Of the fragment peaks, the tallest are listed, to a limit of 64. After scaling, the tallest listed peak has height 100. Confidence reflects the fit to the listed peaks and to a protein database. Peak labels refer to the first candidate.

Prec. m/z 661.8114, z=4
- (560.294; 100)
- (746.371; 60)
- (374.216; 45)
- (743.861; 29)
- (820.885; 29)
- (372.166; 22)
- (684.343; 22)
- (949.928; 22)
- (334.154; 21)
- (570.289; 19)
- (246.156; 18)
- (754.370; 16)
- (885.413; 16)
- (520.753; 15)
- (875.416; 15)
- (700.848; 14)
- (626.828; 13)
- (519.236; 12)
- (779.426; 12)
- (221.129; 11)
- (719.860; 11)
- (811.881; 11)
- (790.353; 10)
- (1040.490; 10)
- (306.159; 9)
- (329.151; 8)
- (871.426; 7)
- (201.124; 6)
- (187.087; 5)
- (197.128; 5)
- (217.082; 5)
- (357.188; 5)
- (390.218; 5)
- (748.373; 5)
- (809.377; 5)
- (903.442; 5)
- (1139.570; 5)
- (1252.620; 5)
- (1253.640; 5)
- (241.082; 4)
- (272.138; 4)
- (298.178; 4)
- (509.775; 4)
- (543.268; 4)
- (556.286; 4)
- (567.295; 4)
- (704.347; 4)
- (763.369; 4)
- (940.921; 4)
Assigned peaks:
y2 +AR: 246.156
y3 +Q: 374.216
y4 +W: 560.294
y5 +W: 746.371
y6 +E: 875.416
b3 +SFH: 372.166
b4 +F: 519.236
b7 +GDV: 790.353
b8 +L: 903.442
b9 +H: 1040.490
b9 2+: 520.753
b10 +V: 1139.570
b10 2+: 570.289
b11 2+ +I: 626.828
b12 2+ +D: 684.343
b13 2+ +A: 719.860
b14 2+ +S: 763.369
b15 2+ +D: 820.885
b16 2+ +E: 885.413
b17 2+ +E: 949.928
y3-NH3: 357.188
y4-NH3: 543.268
y4-NH3 2+: 272.138
b14-H2O 2+: 754.370
b15-H2O 2+: 811.881
b17-H2O 2+: 940.921
Proposed peptide: SFHFGDVLHVIDASDEEWWQAR [99%]
Modifications: none
Theoretical neutral mass: 2643.2142 Da
Precursor error: +0.8 ppm
From protein: Disks large homolog 4 (Dlg4, Q62108)
Species: Mus musculus
Measured neutral mass: 2643.216 Da
Termini: one end was not made by the enzyme
Residues the ladder does not order: S1-H3, G5-V7, A21-R22

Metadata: Organism: Mus musculus. Conditions of this sample: material: brain. The protease here was trypsin. The instrument used was Q Exactive.